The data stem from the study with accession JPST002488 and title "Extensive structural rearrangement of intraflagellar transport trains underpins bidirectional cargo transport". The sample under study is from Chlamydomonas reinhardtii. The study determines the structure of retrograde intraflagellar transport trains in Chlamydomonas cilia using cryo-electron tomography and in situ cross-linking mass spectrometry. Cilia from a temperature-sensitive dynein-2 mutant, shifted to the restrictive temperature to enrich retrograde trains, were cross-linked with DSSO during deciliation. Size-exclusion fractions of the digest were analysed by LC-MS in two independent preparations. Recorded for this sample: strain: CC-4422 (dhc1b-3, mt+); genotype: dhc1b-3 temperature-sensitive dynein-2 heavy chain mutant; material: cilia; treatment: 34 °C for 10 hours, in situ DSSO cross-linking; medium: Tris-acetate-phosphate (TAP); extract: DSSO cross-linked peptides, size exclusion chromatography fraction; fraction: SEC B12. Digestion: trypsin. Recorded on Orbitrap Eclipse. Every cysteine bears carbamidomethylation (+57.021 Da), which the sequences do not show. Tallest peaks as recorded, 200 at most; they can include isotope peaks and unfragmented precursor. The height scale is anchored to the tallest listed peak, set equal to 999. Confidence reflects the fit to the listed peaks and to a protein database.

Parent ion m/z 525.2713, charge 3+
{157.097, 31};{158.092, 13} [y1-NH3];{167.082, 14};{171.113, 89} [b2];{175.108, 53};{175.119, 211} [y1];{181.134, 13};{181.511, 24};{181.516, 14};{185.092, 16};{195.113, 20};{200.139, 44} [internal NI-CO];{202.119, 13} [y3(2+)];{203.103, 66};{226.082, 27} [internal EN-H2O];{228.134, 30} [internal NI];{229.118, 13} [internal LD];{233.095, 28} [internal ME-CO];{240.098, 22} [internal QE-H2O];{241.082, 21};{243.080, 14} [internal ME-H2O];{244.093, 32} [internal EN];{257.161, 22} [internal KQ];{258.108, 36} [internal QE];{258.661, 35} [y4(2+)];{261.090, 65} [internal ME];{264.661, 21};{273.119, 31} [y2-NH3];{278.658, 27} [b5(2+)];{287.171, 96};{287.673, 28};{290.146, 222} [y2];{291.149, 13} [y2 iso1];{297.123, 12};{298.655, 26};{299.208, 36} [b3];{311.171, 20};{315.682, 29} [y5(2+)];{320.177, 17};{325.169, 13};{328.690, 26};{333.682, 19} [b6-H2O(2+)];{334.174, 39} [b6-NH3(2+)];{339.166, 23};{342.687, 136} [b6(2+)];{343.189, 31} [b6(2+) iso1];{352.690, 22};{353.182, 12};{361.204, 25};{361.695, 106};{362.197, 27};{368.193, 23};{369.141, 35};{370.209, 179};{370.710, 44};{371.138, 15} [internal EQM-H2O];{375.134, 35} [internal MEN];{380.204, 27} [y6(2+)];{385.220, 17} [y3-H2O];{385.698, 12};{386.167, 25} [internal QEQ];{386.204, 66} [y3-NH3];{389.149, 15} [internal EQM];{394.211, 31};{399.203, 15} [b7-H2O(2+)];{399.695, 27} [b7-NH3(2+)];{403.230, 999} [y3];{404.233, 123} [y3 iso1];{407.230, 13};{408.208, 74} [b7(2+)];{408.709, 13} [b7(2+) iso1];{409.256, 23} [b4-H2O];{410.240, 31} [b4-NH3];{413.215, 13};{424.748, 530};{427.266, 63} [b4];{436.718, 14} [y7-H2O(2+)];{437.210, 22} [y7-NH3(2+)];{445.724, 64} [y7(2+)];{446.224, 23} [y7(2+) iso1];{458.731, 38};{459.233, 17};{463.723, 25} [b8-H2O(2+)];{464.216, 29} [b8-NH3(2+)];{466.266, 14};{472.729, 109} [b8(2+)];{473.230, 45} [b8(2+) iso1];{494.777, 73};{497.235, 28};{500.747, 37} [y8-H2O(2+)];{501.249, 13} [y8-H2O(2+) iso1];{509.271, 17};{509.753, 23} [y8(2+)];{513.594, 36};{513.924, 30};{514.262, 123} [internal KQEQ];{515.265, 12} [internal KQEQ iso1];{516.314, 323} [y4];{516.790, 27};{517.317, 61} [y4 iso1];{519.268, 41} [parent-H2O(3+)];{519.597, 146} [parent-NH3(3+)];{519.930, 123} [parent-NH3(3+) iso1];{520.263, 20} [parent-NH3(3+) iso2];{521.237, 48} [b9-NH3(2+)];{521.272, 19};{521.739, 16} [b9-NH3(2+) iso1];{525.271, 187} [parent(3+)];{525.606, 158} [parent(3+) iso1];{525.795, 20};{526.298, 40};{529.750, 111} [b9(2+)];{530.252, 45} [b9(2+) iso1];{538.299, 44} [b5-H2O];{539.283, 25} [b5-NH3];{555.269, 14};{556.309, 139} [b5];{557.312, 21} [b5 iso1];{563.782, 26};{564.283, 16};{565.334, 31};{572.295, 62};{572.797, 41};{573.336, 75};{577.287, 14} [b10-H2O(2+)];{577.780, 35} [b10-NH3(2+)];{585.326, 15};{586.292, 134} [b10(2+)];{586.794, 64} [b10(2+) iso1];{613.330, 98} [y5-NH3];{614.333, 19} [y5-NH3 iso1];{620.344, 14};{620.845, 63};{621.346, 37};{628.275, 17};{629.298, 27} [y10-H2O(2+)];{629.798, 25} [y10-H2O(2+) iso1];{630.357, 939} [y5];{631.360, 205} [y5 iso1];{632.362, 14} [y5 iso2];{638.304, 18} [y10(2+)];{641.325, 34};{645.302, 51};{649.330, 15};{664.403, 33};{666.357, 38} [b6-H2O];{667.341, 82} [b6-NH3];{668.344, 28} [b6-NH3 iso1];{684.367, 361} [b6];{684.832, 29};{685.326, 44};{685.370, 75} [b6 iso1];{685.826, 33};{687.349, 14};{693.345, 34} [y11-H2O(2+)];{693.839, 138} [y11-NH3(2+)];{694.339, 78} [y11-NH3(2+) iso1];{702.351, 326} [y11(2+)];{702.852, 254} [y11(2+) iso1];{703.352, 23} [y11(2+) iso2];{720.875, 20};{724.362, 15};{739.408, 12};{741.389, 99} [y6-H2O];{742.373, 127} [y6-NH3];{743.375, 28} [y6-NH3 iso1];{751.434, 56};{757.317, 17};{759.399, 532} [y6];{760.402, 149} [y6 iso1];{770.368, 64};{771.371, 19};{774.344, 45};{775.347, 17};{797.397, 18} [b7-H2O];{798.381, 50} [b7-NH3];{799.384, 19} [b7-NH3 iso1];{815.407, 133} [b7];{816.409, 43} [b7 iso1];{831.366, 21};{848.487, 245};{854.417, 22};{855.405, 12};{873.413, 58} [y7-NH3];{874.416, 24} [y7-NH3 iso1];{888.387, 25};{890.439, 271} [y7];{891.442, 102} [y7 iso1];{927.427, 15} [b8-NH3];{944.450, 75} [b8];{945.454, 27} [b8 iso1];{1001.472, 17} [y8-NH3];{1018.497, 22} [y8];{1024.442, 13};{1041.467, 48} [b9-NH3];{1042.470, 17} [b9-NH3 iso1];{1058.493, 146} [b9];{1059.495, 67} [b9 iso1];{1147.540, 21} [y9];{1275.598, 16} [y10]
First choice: GLKQEQMENILDR
Posterior probability: 0.99
Other contenders: none in contention
Mods: none
Precursor error: -0.6 ppm
Matched intensity: 76%
Cleavages seen: 11 of 12
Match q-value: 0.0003
Protein match: cGMP-dependent protein kinase (CPKG1, Q695H0)
Residues: 430-442
Precursor neutral mass: 1572.792 Da